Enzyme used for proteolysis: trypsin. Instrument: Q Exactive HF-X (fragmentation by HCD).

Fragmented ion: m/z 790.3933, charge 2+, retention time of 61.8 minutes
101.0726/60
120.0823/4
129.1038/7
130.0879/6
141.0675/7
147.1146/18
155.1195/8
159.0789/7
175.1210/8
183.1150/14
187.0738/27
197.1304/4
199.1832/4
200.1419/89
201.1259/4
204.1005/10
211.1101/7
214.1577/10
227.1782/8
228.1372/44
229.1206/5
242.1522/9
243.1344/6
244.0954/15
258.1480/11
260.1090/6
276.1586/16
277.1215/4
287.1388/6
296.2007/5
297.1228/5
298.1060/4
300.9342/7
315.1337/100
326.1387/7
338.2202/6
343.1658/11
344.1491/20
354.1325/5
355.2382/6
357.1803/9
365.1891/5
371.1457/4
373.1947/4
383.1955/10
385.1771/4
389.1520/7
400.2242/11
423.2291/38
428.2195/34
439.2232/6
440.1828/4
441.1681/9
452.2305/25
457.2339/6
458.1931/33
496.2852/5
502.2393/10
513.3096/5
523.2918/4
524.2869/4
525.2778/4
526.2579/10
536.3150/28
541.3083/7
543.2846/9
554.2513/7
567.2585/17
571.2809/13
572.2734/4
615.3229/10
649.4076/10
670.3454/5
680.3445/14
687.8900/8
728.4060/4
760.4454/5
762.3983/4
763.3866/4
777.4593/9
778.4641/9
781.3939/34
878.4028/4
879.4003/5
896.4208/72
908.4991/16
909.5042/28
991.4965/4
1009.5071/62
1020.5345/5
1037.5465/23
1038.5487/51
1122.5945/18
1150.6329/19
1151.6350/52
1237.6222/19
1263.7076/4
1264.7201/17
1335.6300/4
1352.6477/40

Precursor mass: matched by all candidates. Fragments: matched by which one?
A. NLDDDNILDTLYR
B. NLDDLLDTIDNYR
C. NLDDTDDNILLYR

The answer is B. Count the b and y ions that match: 7 for A, 14 for B and 7 for C.

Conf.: 99%
Assignments:
ion	m/z
y1	175.12
y3	452.23
y4	567.26
y5	680.34
y6	781.39
y7	896.42
y8	1009.51
y9	1122.59
y10	1237.62
y11	1352.65
b2	228.14
b3	343.17
b4	458.19
b5	571.28
y6-H2O	763.39
y7-H2O	878.40
y7-NH3	879.40
y8-H2O	991.50
y11-NH3	1335.63
b2-NH3	211.11
b3-NH3	326.14
b4-H2O	440.18
b4-NH3	441.17
b5-NH3	554.25
a2	200.14
a5	543.28
internal LDD	344.15
internal LDDL	457.23
Looks chimeric with: ADQLLEMQILFEK (2+), giving y1 147.11, b2 187.07, y2 276.16, b3 315.13, y3 423.23, b4 428.22, y4 536.32, b5 541.31, b6 670.35, y6 777.46, y7 908.50, y8 1037.55, y9 1150.63